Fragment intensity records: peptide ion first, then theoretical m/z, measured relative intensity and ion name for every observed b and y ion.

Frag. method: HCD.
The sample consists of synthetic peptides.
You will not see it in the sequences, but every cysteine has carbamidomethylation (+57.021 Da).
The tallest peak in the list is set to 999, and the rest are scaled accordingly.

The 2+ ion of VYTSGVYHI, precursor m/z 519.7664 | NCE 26
263.139:350 = b2
269.161:130 = y2
364.187:70 = b3
388.701:30 = y7(2+)
432.224:90 = y3
454.219:20 = b8(2+)
470.232:30 = y8(2+)
508.240:10 = b5
531.293:20 = y4
588.314:130 = y5
675.346:260 = y6
776.394:999 = y7
939.457:170 = y8

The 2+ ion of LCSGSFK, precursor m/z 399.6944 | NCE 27
147.113:120 = y1
274.122:200 = b2
294.181:120 = y2
343.152:90 = y6(2+)
361.154:50 = b3
381.213:80 = y3
438.235:120 = y4
525.267:999 = y5
685.297:829 = y6

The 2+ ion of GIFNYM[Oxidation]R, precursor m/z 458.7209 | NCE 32
171.113:367 = b2
175.119:306 = y1
318.181:20 = b3
322.154:122 = y2
373.668:102 = y5(2+)
485.218:530 = y3
599.261:856 = y4
746.329:999 = y5

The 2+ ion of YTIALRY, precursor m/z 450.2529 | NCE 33
182.081:60 = y1
265.118:170 = b2
338.182:50 = y2
451.266:180 = y3
522.303:749 = y4
635.388:999 = y5
718.425:30 = b6
736.435:509 = y6

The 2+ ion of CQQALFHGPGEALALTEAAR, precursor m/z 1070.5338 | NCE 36
175.119:120 = y1
289.096:230 = b2
317.193:110 = y3
417.155:220 = b3
446.236:20 = y4
488.192:320 = b4
547.283:70 = y5
601.276:110 = b5
648.793:20 = b12(2+)
660.367:70 = y6
696.865:140 = y14(2+)
731.405:80 = y7
748.345:50 = b6
844.489:30 = y8
885.404:60 = b7
915.526:140 = y9
942.425:70 = b8
1044.568:20 = y10
1101.590:30 = y11
1198.643:470 = y12
1255.664:999 = y13
1392.723:390 = y14
1539.791:200 = y15
1652.875:30 = y16
1723.913:20 = y17

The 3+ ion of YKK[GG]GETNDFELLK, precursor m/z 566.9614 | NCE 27
147.113:470 = y1
260.197:210 = y2
292.166:180 = b2
360.687:110 = b5(2+)
373.281:180 = y3
411.211:110 = b6(2+)
439.735:180 = y7(2+)
468.233:170 = b7(2+)
490.258:160 = y8(2+)
502.324:280 = y4
525.746:340 = b8(2+)
599.280:150 = b9(2+)
649.392:679 = y5
663.802:230 = b10(2+)
704.359:300 = y11(2+)
720.367:470 = b5
764.419:999 = y6
768.407:280 = y12(2+)
821.415:270 = b6
878.462:529 = y7
979.509:220 = y8
1050.485:70 = b8
1165.573:90 = y10

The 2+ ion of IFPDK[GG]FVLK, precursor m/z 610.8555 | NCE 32
147.113:90 = y1
260.197:50 = y2
261.160:130 = b2
359.265:20 = y3
480.779:999 = y7(2+)
506.334:40 = y4
554.313:130 = y8(2+)
748.472:100 = y5
863.499:110 = y6
960.551:809 = y7
1107.620:40 = y8

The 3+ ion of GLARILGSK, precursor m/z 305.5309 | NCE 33
147.113:999 = y1
171.113:319 = b2
199.629:51 = b4(2+)
234.145:494 = y2
291.166:474 = y3
337.221:51 = y6(2+)
341.224:474 = b7(2+)
372.740:731 = y7(2+)
398.251:350 = b4
404.250:134 = y4
511.335:937 = b5
517.334:103 = y5

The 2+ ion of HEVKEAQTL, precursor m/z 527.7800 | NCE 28
233.150:885 = y2
267.109:999 = b2
312.161:29 = b5(2+)
347.680:86 = b6(2+)
361.208:71 = y3
366.177:342 = b3
411.709:357 = b7(2+)
432.245:14 = y4
462.233:970 = b8(2+)
494.272:86 = b4
561.288:29 = y5
623.315:143 = b5
689.383:171 = y6
694.352:285 = b6
788.451:799 = y7
822.410:657 = b7
917.494:614 = y8
923.458:43 = b8

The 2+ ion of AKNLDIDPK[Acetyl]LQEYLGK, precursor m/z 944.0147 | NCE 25
147.113:30 = y1
200.139:120 = b2
204.134:120 = y2
314.182:70 = b3
317.218:90 = y3
427.266:90 = b4
480.282:90 = y4
542.293:240 = b5
609.324:70 = y5
655.377:230 = b6
704.378:30 = b12(2+)
737.383:110 = y6
770.404:669 = b7
785.909:40 = b13(2+)
842.451:50 = b14(2+)
844.449:50 = y14(2+)
850.467:80 = y7
870.962:30 = b15(2+)
908.496:30 = y15(2+)
1037.563:60 = b9
1117.625:999 = y9
1150.647:90 = b10
1232.652:460 = y10
1278.705:40 = b11
1345.736:240 = y11
1407.748:60 = b12
1460.763:220 = y12
1570.811:50 = b13
1573.847:80 = y13
1683.895:60 = b14
1687.890:90 = y14

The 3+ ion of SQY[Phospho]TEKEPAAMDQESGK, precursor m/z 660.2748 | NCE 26
147.113:40 = y1
216.098:400 = b2
459.128:70 = b3
473.681:90 = b7(2+)
517.235:929 = y10(2+)
522.208:60 = b8(2+)
548.267:80 = y5
557.726:230 = b9(2+)
593.245:180 = b10(2+)
663.294:290 = y6
689.218:80 = b5
760.849:180 = y14(2+)
794.335:370 = y7
865.372:410 = y8
882.363:999 = y15(2+)
936.409:240 = y9
946.355:240 = b7
1033.462:350 = y10

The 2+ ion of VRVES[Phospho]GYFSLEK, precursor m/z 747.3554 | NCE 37
147.113:999 = y1
256.177:90 = b2
276.155:529 = y2
389.239:190 = y3
476.271:360 = y4
484.288:250 = b4
623.340:80 = y5
871.371:350 = b7
1018.439:80 = b8